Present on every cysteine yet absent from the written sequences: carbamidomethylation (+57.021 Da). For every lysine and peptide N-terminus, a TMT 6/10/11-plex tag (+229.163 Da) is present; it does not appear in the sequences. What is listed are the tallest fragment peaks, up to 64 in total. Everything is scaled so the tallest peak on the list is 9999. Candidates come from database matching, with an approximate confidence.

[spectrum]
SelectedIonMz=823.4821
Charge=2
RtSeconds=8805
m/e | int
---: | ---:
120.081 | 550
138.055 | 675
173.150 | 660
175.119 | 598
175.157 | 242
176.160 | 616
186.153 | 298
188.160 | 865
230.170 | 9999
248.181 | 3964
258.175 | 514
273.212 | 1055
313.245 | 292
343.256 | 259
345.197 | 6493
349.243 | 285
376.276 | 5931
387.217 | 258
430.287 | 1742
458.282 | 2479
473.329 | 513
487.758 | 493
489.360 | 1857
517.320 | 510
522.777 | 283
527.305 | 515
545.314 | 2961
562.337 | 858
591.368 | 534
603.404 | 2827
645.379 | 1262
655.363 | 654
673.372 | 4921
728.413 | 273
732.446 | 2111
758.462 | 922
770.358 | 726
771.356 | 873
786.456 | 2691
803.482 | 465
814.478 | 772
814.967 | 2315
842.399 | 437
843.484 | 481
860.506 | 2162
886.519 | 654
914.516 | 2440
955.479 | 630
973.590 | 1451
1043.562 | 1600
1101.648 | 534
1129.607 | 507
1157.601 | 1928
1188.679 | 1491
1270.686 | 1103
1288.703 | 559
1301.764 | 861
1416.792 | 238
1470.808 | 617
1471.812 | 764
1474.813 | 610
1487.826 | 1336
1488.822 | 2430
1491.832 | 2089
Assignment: DLSQLQENLK [99%]
Molecular formula: C66[13C]8H126N16[15N]2O23 | Monoisotopic mass: 1644.9452 Da | Precursor mass error: +2.7 ppm | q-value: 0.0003 | Taxon: Homo sapiens
What each peak is:
  376.28 y1+
  489.36 y2+
  603.40 y3+
  732.45 y4+
  860.51 y5+
  973.59 y6+
  1101.65 y7+
  1188.68 y8+
  1301.76 y9+
  345.20 b1+
  458.28 b2+
  545.31 b3+
  673.37 b4+
  786.46 b5+
  914.52 b6+
  1043.56 b7+
  1157.60 b8+
  1270.69 b9+
  843.48 y5-NH3+
  527.31 b3-H2O+
  655.36 b4-H2O+
  430.29 a2+
  517.32 a3+
  645.38 a4+
  758.46 a5+
  886.52 a6+
  1129.61 a8+
  814.48 p-H2O++
  814.97 p-NH3++
  230.17 whole tag

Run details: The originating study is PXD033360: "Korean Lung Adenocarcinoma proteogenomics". The biological source of the sample is Homo sapiens. The digest was prepared with trypsin. Fragment spectra were generated by HCD and measured on Q Exactive.